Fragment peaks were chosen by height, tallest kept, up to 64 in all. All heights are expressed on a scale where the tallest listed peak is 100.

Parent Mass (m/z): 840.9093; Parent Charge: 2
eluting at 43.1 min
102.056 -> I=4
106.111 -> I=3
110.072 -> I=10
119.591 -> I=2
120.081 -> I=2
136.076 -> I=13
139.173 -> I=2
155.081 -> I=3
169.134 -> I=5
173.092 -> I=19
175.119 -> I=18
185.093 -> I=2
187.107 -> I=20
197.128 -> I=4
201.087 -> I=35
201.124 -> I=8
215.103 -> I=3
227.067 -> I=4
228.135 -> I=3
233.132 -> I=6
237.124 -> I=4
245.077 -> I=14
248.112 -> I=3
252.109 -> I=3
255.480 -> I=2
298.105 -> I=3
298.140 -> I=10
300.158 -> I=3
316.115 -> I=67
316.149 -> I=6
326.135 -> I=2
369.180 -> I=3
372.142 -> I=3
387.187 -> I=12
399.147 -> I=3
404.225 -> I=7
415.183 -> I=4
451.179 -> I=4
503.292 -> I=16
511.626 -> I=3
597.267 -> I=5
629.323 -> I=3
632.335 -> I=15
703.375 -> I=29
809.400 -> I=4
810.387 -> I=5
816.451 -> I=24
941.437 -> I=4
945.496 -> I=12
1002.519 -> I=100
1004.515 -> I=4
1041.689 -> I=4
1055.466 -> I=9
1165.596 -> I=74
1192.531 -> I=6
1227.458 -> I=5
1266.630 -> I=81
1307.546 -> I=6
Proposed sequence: AEDVTYGELAEVQTR (confidence 99%)
Modifications: none
Chemical formula: C71H113N19O28
Error: +2.3 ppm
Explained intensity: 83%
Cleavages seen: 12 of 14
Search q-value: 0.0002
Protein match: V-type ATP synthase beta chain (atpB, S5ZNT7)
Residues: 20-34
Order not fixed by the main ion series: A1-E2, Q13-T14
Peaks accounted for: Imm-E = 102.056, Imm-Y = 136.076, a2 = 173.092, y1 = 175.119, internal DV-CO = 187.107, b2 = 201.087, internal VT = 201.124, internal DV = 215.103, internal ED-H2O = 227.067, internal VQ = 228.135, internal ED = 245.077, b3-H2O = 298.105, internal DVT-H2O = 298.140, b3 = 316.115, internal DVT = 316.149, a4 = 387.187, y3 = 404.225, b4 = 415.183, internal TYGE = 451.179, y4 = 503.292, y5 = 632.335, y6 = 703.375, y7 = 816.451, y8 = 945.496, y9 = 1002.519, y10 = 1165.596, y11 = 1266.630

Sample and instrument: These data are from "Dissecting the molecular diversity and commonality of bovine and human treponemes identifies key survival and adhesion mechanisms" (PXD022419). Experimental condition: organism: Treponema pedis; material: cell pellet. Proteolysis was carried out with trypsin. Source instrument: Q Exactive.